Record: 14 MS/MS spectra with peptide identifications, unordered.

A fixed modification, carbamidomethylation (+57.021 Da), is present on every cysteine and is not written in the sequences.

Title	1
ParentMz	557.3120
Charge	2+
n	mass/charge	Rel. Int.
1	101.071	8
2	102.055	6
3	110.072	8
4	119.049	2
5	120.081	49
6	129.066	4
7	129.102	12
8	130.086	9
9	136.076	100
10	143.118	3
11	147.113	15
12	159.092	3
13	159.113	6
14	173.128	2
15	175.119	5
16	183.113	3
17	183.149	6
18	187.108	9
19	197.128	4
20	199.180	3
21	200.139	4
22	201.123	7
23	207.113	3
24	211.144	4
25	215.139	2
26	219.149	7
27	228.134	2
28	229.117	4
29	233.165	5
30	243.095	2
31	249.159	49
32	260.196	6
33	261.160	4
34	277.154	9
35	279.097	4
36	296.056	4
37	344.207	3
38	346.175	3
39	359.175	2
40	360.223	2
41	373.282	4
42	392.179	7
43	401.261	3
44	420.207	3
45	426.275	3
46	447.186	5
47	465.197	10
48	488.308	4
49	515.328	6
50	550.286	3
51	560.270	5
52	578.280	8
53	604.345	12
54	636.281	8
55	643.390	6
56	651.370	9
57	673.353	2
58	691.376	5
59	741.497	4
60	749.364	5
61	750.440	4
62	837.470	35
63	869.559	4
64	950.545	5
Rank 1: YLSVYDLIK (prob. 99%)
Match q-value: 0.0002
Protein's organism: Danio rerio
Peaks accounted for:
136.076	imm Y
249.159	a2
837.470	y7
147.113	y1
129.102	y1-18
465.197	internal SVYD
277.154	b2
130.086	y1-17
651.370	y5
187.108	internal SV
392.179	internal YDL
201.123	internal LS
159.113	internal SV-28
260.196	y2
950.545	y8
373.282	y3
229.117	internal DL
750.440	y6
488.308	y4
279.097	internal YD
346.175	b3-18
183.113	internal LS-18
173.128	internal LS-28

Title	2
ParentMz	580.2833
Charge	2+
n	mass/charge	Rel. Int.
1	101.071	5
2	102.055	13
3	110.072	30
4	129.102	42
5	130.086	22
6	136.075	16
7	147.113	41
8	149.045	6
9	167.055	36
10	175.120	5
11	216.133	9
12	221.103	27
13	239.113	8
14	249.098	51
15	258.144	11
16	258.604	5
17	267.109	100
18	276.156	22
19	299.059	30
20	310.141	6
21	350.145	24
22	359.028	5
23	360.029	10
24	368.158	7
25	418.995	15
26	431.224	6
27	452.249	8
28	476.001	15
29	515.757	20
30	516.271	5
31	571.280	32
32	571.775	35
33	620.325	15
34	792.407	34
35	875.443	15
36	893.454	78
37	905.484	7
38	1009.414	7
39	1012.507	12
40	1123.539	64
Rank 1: EHTATSGTVEK (prob. 99%)
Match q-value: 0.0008
Protein's organism: Danio rerio
Peaks accounted for:
267.109	b2
893.454	y9
249.098	b2-18
129.102	y1-18
147.113	y1
571.775	parent-17(2+)
792.407	y8
571.280	parent-18(2+)
110.072	imm H
350.145	b3-18
130.086	y1-17
276.156	y2
515.757	y10(2+)
620.325	y6
875.443	y9-18
102.055	a1
1012.507	y10-18
258.144	y2-18
239.113	a2
368.158	b3
516.271	y5-17

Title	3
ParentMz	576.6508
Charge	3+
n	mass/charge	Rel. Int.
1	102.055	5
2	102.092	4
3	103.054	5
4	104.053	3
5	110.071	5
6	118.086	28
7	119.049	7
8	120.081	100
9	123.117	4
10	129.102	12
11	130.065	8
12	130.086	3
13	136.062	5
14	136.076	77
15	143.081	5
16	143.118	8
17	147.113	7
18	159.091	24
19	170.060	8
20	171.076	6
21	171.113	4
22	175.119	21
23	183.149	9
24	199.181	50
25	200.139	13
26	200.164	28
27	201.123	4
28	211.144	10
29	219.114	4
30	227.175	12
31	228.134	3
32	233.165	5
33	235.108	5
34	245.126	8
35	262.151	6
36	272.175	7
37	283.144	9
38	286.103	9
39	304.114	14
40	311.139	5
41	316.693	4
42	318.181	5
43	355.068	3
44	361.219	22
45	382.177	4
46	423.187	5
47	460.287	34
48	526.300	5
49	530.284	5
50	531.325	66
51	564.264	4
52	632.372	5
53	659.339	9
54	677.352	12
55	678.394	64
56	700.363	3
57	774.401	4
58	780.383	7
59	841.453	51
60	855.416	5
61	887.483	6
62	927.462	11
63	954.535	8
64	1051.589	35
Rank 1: IISTDFPLYFAVVSR (prob. 99%)
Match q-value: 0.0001
Peaks accounted for:
120.081	imm F
136.076	imm Y
531.325	y5
678.394	y6
841.453	y7
199.181	a2
1051.589	y9
460.287	y4
361.219	y3
175.119	y1
304.114	internal STD
677.352	b6
227.175	b2
211.144	internal PL
659.339	b6-18
286.103	internal STD-18
283.144	internal YF-28
183.149	internal PL-28
954.535	y8
143.118	internal AV-28
245.126	y2-17
262.151	y2
887.483	b8
311.139	internal YF
526.300	y9(2+)
530.284	b5
318.181	internal FAV
171.113	internal AV
219.114	internal FA
774.401	b7
382.177	internal YFA
201.123	internal IS

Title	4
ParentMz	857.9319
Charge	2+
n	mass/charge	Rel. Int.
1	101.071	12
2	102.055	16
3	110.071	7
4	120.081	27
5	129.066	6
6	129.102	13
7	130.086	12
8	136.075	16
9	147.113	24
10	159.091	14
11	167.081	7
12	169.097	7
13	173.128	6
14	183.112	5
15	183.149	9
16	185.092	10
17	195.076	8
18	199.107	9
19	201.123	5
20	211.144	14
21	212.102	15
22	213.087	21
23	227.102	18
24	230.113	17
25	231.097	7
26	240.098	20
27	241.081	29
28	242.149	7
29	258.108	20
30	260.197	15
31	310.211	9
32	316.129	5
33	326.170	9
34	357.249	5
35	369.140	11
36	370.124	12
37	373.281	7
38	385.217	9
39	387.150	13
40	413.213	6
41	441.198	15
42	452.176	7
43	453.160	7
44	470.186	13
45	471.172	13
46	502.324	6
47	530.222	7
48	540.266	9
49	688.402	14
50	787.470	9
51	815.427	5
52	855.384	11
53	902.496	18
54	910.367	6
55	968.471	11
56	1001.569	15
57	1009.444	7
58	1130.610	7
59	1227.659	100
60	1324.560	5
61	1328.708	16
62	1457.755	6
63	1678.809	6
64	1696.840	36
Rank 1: QEETPEVDVWEILK (prob. 99%)
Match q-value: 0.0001
Protein's organism: Danio rerio
Peaks accounted for:
1227.659	y10
241.081	b2-17
147.113	y1
213.087	internal ET-18
258.108	b2
240.098	b2-18
227.102	internal PE
902.496	y7
230.113	a2
102.055	imm E
1328.708	y11
1001.569	y8
441.198	internal PEVD
260.197	y2
159.091	imm W
688.402	y5
387.150	b3
129.102	y1-18
470.186	b4-18
471.172	b4-17
130.086	y1-17
101.071	a1
370.124	b3-17
369.140	b3-18
787.470	y6
199.107	internal TP
540.266	internal PEVDV
326.170	internal PEV
1130.610	y9
530.222	internal DVWE
231.097	internal ET
1009.444	b9-18
373.281	y3
502.324	y4
1457.755	y12
1324.560	b11-18
316.129	internal WE

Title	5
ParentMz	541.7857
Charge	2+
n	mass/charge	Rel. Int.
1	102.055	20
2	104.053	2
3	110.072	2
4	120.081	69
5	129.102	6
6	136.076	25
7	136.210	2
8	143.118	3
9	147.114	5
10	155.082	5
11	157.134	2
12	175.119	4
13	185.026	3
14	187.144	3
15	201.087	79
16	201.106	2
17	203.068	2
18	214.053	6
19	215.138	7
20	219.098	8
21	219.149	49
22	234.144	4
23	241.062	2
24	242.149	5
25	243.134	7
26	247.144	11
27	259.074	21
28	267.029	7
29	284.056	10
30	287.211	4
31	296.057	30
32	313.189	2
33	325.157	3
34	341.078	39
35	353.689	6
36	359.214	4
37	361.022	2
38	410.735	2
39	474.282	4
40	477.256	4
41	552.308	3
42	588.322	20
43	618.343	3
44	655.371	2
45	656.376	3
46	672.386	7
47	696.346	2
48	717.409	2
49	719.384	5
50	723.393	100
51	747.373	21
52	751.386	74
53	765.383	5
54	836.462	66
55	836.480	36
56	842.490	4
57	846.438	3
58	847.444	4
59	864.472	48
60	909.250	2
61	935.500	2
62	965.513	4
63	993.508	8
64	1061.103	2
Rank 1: FVARNYLEA (prob. 99%)
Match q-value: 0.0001
Protein's organism: Danio rerio
Peaks accounted for:
723.393	a6
201.087	y2-18
751.386	b6
120.081	imm F
219.149	a2
864.472	b7
836.480	a7
136.076	imm Y
747.373	y6-18
588.322	b5
102.055	imm E
247.144	b2
219.098	y2
993.508	b8
243.134	internal LE
215.138	internal LE-28
765.383	y6
474.282	b4
847.444	b7-17
965.513	a8
935.500	y8

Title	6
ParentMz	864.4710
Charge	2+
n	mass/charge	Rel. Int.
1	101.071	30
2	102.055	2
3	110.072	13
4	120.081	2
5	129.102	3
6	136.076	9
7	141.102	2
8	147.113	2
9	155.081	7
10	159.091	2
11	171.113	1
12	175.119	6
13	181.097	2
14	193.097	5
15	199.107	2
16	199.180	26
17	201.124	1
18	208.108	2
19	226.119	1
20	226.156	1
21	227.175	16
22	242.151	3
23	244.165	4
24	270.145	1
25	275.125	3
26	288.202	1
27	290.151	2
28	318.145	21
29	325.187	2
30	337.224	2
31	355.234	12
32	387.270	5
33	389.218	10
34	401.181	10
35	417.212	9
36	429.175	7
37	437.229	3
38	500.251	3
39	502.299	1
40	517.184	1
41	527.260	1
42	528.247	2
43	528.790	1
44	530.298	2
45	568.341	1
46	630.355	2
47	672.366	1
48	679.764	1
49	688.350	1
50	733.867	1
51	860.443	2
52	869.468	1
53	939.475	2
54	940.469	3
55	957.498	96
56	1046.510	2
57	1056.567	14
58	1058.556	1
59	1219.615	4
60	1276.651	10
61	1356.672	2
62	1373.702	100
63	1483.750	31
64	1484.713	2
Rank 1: LIQPGYVPTEQDVLR (prob. 99%)
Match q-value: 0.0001
Protein's organism: Danio rerio
Peaks accounted for:
1373.702	y12
957.498	y8
1483.750	y13-18
101.071	imm Q
199.180	a2
318.145	internal PGY
227.175	b2
1056.567	y9
355.234	b3
1276.651	y11
417.212	internal PGYV
136.076	imm Y
155.081	internal PG
175.119	y1
387.270	y3
242.151	internal IQ
940.469	y8-17
630.355	y5
860.443	y7
1356.672	y12-17
337.224	b3-18
102.055	imm E
199.107	internal PT
181.097	internal PT-18
288.202	y2
502.299	y4
171.113	internal PT-28
528.790	y9(2+)
672.366	b6
226.119	internal QP

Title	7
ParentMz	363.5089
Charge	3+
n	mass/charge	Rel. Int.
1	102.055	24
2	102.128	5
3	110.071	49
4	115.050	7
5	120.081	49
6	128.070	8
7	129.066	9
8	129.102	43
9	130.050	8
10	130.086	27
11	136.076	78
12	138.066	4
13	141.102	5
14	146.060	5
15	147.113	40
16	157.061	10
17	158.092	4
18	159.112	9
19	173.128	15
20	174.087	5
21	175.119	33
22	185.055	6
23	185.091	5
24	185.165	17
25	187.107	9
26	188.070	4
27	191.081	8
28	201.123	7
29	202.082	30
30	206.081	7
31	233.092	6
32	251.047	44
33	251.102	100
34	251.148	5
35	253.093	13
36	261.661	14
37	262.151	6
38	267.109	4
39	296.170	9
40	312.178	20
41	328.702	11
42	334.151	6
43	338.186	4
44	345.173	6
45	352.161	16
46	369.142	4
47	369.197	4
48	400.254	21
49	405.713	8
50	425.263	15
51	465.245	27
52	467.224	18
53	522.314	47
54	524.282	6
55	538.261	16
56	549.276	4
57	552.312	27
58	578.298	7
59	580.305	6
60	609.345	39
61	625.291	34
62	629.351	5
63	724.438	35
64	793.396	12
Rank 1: DYSNSPLHR (prob. 99%)
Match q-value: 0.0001
Peaks accounted for:
251.102	a2
136.076	imm Y
110.071	imm H
522.314	y4
609.345	y5
175.119	y1
312.178	y2
425.263	y3
261.661	y4(2+)
793.396	y7-17
296.170	y5-18(2+)
405.713	y7(2+)
158.092	y1-17

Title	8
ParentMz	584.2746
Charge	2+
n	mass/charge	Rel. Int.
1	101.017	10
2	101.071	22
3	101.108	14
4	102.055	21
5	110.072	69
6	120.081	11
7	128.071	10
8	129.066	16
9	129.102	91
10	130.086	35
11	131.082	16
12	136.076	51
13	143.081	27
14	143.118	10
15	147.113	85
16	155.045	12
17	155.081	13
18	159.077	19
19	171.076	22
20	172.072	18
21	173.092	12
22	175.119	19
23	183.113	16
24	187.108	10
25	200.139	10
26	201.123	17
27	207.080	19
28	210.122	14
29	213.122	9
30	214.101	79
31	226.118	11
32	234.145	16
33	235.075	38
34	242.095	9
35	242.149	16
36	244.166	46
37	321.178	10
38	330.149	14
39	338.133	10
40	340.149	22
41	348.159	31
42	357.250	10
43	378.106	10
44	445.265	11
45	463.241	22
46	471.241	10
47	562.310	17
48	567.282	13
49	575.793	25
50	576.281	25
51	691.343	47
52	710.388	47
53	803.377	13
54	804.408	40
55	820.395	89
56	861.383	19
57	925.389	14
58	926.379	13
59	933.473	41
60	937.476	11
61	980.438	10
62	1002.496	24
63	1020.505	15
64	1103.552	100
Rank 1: M(ox)SIEEVCRK (prob. 90%)
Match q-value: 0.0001
Protein's organism: Danio rerio
Peaks accounted for:
129.102	y1-18
820.395	y6
147.113	y1
691.343	y5
933.473	y7
235.075	b2
130.086	y1-17
348.159	b3
1002.496	y8-18
171.076	b2-64
463.241	y3
102.055	imm E
207.080	a2
562.310	y4
1020.505	y8
330.149	b3-18
101.108	imm K
803.377	y6-17
471.241	internal IEEV

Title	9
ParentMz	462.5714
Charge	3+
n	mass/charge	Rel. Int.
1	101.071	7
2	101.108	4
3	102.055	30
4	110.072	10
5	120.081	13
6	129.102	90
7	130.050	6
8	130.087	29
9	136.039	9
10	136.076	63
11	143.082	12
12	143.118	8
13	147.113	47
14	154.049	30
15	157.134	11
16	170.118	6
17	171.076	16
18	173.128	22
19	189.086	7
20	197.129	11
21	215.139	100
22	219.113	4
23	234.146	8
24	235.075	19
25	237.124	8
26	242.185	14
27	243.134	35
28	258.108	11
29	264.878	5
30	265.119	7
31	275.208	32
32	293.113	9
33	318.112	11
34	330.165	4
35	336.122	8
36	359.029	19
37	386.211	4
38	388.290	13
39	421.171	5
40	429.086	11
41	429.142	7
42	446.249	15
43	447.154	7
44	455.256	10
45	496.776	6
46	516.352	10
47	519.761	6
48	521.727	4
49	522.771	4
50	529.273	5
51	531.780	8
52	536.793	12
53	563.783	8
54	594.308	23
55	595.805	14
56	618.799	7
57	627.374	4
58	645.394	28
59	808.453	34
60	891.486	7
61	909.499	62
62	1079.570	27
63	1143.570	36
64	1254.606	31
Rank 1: LESM(ox)TYEQLKK (prob. 99%)
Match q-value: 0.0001
Peaks accounted for:
215.139	a2
129.102	y1-18
136.076	imm Y
909.499	y7
147.113	y1
1143.570	y9
243.134	b2
808.453	y6
275.208	y2
1254.606	y10-18
102.055	imm E
130.087	y1-17
645.394	y5
1079.570	y9-64
235.075	internal SM(ox)
446.249	y7-18(2+)
242.185	internal LK
388.290	y3
318.112	internal SM(ox)T-18
258.108	internal EQ
455.256	y7(2+)
516.352	y4
293.113	internal YE
237.124	internal TY-28
336.122	internal SM(ox)T
563.783	y9-17(2+)
265.119	internal TY
891.486	y7-18
101.071	imm Q
519.761	y8-18(2+)
421.171	internal YEQ
330.165	b3
627.374	y5-18
101.108	imm K

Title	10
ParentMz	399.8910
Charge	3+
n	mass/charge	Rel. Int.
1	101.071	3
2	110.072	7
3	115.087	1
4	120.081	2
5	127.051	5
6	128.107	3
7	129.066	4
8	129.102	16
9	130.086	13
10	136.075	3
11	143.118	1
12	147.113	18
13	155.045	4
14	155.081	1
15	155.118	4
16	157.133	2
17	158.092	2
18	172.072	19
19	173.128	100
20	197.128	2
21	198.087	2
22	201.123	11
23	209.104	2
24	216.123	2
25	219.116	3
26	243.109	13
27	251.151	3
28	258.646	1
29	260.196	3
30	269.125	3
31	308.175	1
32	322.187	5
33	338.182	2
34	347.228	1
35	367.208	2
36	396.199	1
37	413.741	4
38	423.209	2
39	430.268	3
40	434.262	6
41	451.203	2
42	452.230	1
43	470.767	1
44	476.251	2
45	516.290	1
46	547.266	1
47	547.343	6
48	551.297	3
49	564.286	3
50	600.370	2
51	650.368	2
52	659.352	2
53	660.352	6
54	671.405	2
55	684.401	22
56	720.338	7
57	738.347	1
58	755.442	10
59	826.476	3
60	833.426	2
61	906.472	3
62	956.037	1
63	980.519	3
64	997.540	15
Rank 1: SLGNAAHLSSIK (prob. 99%)
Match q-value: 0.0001
Protein's organism: Danio rerio
Peaks accounted for:
173.128	a2
684.401	y6
172.072	internal GN
147.113	y1
129.102	y1-18
997.540	y10
243.109	internal GNA
130.086	y1-17
201.123	b2
755.442	y7
110.072	imm H
547.343	y5
434.262	y4
322.187	internal AHL
413.741	y8(2+)
826.476	y8
980.519	y10-17
251.151	internal HL
260.196	y2
833.426	b9-18
209.104	internal AH
338.182	internal HLS
470.767	y9(2+)
347.228	y3

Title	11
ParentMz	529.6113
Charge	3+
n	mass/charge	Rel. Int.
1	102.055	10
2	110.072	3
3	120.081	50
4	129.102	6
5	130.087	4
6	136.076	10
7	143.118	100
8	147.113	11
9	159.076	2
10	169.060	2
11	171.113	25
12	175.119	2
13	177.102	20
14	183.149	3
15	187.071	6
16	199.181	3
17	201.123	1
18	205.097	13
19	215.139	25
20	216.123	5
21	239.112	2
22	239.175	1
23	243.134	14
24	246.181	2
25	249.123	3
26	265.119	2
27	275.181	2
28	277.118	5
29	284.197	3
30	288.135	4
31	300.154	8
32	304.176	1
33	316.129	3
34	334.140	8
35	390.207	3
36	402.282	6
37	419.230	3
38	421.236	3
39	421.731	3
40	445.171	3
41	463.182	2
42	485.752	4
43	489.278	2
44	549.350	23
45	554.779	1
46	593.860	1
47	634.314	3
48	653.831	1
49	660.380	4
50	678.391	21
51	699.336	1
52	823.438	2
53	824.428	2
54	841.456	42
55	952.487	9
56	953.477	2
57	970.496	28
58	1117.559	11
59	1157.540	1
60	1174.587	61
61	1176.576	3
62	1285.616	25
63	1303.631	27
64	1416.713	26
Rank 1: GLLEGFEYEFRVK (prob. 99%)
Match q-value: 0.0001
Protein's organism: Danio rerio
Peaks accounted for:
143.118	a2
1174.587	y9
120.081	imm F
841.456	y6
970.496	y7
1303.631	y10
1416.713	y11
215.139	internal LE-28
1285.616	y10-18
171.113	b2
549.350	y4
678.391	y5
177.102	internal GF-28
243.134	internal LE
205.097	internal GF
1117.559	y8
147.113	y1
136.076	imm Y
102.055	imm E
952.487	y7-18
300.154	internal LEG
334.140	internal EGF
129.102	y1-18
187.071	internal EG
402.282	y3
277.118	internal FE
660.380	y5-18
485.752	y7(2+)
130.087	y1-17
316.129	internal EGF-18
421.236	y6(2+)
284.197	b3
249.123	internal FE-28
953.477	y7-17
169.060	internal EG-18
823.438	y6-18
275.181	y4(2+)
463.182	internal EGFE
159.076	internal EG-28
246.181	y2
824.428	y6-17
304.176	internal FR

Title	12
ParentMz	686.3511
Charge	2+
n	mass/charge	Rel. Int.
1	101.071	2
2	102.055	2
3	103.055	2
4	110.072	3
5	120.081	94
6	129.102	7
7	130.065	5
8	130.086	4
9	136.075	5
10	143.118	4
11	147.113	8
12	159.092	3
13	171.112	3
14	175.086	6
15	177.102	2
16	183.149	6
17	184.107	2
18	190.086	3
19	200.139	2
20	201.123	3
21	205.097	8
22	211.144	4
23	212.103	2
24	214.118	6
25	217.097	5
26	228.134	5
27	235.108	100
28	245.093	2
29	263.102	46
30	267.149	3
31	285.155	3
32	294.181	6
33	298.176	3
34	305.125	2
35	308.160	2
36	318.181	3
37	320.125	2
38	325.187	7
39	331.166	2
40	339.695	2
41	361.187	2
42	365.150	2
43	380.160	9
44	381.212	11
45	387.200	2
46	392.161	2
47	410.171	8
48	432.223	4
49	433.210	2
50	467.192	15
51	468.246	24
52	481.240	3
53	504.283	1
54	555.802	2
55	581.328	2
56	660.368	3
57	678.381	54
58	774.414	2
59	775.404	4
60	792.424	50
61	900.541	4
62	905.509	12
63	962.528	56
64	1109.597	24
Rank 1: DFFGINPISSFK (prob. 99%)
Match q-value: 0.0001
Protein's organism: Danio rerio
Peaks accounted for:
235.108	a2
120.081	imm F
962.528	y9
678.381	y6
792.424	y7
263.102	b2
468.246	y4
1109.597	y10
467.192	b4
905.509	y8
381.212	y3
205.097	internal FG
147.113	y1
410.171	b3
129.102	y1-18
325.187	internal INP
183.149	internal PI-28
294.181	y2
228.134	internal IN
143.118	internal GI-28
211.144	internal PI
130.086	y1-17
432.223	internal FGIN
775.404	y7-17
298.176	internal PIS
201.123	internal IS
171.112	internal GI
318.181	internal FGI
285.155	internal GIN
660.368	y6-18
581.328	y5
392.161	b3-18
339.695	y6(2+)
774.414	y7-18
177.102	internal FG-28
245.093	b2-18
200.139	internal IN-28
184.107	internal NP-28
212.103	internal NP

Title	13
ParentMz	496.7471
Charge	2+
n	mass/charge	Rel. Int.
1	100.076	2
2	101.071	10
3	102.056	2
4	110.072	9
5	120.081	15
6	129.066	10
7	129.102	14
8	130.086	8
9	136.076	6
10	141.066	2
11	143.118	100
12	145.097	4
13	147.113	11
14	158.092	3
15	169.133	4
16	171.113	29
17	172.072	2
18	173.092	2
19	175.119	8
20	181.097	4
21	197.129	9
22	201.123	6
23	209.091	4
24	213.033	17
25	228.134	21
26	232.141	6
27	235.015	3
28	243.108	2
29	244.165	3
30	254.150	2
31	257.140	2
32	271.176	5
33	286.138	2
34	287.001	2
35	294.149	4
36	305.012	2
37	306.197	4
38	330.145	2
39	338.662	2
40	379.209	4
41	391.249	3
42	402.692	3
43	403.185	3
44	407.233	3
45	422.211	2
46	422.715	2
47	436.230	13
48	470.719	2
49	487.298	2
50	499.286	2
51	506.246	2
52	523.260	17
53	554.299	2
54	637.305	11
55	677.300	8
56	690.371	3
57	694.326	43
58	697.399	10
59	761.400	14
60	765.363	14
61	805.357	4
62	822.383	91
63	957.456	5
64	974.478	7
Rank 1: GIGAGNSGFGR (prob. 99%)
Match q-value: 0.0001
Protein's organism: Danio rerio
Peaks accounted for:
143.118	a2
822.383	y9
694.326	y7
171.113	b2
228.134	b3
523.260	y5
120.081	imm F
765.363	y8
436.230	y4
637.305	y6
101.071	internal GA-28
129.066	internal GA
175.119	y1
677.300	y7-17
232.141	y2
379.209	y3
805.357	y9-17
402.692	y9-18(2+)
403.185	y9-17(2+)
158.092	y1-17
172.072	internal GN
243.108	internal AGN
338.662	y7-18(2+)

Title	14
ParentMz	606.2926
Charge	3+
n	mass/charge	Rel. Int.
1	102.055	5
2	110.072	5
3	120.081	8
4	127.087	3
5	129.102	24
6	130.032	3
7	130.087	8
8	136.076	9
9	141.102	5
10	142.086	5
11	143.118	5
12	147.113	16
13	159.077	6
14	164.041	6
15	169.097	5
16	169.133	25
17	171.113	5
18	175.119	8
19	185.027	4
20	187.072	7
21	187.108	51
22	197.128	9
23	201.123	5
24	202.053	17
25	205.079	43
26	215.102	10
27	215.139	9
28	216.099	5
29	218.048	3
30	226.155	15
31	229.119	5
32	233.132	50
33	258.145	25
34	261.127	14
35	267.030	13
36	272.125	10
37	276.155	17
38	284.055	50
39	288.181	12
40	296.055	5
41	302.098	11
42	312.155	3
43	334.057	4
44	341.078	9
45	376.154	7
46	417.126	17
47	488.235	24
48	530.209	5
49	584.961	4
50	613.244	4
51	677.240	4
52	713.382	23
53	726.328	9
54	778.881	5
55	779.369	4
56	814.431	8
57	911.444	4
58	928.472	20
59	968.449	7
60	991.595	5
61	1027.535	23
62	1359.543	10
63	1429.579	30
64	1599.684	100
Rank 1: M(ox)LDADDIVNTPKPDEK (prob. 99%)
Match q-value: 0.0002
Protein's organism: Danio rerio
Peaks accounted for:
233.132	a2
258.145	y2-18
129.102	y1-18
488.235	y4
713.382	y6
1027.535	y9
928.472	y8
276.155	y2
417.126	internal DADD
147.113	y1
261.127	b2
302.098	internal DAD
726.328	b7-64
197.128	b2-64
130.087	y1-17
814.431	y7
376.154	b3
778.881	y14(2+)
102.055	imm E
584.961	parent-64(3+)
911.444	y8-17
613.244	b6-64
677.240	b6
312.155	b3-64

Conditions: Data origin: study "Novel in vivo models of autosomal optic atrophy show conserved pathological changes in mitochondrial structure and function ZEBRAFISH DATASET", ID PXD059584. The sample was sourced from Danio rerio. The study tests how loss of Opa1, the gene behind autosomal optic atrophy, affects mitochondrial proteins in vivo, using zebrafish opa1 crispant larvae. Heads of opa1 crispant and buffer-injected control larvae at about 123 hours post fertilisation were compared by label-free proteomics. Digestion: trypsin. What were the spectra measured on? Q Exactive. Charge deconvolution was applied to those fragments whose charge was readable.